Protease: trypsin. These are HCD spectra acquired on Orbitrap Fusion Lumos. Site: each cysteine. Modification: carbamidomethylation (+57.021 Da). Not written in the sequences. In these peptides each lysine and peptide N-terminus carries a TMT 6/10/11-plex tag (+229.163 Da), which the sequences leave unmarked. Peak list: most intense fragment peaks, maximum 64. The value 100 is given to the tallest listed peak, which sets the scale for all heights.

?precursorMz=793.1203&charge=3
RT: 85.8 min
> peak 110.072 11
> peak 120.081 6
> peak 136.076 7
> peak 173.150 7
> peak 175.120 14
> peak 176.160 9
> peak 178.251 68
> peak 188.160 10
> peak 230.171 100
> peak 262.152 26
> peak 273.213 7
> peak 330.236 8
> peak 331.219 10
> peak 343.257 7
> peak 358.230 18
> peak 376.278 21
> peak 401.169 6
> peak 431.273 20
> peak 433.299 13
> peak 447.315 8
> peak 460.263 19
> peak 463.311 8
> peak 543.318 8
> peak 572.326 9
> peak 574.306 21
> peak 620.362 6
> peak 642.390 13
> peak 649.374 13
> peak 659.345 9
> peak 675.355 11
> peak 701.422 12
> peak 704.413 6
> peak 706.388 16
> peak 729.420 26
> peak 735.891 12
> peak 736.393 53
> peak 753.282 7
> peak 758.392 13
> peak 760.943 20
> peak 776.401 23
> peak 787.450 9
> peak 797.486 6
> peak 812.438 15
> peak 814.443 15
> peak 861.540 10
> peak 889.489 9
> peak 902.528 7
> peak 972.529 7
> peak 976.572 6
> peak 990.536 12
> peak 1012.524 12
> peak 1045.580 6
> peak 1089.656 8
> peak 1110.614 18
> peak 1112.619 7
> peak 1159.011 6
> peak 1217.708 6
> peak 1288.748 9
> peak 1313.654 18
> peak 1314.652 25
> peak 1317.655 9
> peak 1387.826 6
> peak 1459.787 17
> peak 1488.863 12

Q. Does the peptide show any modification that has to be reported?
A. No modification to report.

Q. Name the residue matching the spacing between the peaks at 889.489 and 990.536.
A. The gap comes to 101.047. The residue that fits is threonine (T), residue mass 101.048.

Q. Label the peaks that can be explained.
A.
- 175.120: y1
- 230.171: cleaved tag
- 262.152: y2
- 330.236: a1
- 358.230: b1
- 431.273: y5++
- 574.306: b3
- 675.355: b4
- 758.392: b5-H2O
- 776.401: b5
- 787.450: precursor-NH3+++
- 861.540: y5
- 889.489: b6
- 902.528: y14++
- 972.529: b7-H2O
- 976.572: y6
- 990.536: b7
- 1089.656: y7
- 1217.708: y8
- 1288.748: y9
- 1387.826: y10
- 1488.863: y11

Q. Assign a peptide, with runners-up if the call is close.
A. QTDTTLTVAQLDKIESR (0.99)